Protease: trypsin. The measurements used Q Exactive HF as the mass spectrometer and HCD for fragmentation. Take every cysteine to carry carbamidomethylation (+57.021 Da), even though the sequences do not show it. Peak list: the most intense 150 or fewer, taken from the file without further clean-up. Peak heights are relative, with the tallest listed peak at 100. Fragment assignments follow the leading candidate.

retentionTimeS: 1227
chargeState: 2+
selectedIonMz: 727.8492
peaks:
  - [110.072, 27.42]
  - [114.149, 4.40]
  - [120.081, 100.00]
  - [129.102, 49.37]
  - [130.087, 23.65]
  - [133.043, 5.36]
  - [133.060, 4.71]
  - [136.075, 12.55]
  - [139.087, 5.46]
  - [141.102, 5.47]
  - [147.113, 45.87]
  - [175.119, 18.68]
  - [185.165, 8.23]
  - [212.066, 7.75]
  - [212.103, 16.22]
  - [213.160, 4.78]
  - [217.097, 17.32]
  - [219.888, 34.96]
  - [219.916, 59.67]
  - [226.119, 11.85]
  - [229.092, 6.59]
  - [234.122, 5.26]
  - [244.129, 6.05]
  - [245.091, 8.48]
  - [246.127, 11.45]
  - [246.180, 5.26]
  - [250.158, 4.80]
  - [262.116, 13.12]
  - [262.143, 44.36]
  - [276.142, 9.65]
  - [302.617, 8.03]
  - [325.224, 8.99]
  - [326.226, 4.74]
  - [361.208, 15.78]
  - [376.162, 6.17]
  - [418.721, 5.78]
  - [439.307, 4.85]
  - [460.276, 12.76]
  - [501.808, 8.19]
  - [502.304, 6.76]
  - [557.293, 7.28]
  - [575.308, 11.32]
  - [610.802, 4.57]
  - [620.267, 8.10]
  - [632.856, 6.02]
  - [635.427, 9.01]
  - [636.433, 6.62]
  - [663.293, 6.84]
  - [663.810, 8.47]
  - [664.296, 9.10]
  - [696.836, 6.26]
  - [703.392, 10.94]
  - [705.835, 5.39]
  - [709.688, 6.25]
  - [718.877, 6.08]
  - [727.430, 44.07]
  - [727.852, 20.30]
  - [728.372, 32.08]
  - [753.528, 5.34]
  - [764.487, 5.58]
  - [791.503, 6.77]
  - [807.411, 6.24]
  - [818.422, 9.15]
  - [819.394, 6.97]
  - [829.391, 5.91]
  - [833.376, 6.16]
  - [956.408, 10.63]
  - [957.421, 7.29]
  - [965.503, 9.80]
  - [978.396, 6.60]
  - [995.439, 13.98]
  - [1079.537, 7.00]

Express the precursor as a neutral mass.
1453.684 Da, obtained as 2 × (m/z − 1.00728).

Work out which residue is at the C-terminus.
It is lysine (K).

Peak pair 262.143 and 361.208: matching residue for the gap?
The observed gap, 99.065, agrees with the residue mass of valine (V), 99.068.

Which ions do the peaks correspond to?
y1 +K 147.11, y2 +D 262.14, y3 +V 361.21, y4 +V 460.28, y5 +D 575.31, y6 +K 703.39, y7 +D 818.42, y8 +F 965.50, y9 +N 1079.54, b2 +FN 262.12, b3 +N 376.16, b8 995.44, y1-H2O 129.10, y1-NH3 130.09, y2-H2O 244.13, y5-H2O 557.29, b2-NH3 245.09, b8-NH3 978.40, a2 234.12, precursor++ 727.85, internal NN 229.09, immonium F 120.08

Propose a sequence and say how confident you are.
* FNNNFDKDVVDK, 99%

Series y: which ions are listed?
y1, y2, y3, y4, y5, y6, y7, y8 and y9.

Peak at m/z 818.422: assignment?
The m/z 818.422 peak is y7, meaning the last 7 residues (DKDVVDK), charge 1+.

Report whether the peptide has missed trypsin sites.
Cleavage was missed after K7, for a total of 1.

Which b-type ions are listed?
b2, b3 and b8.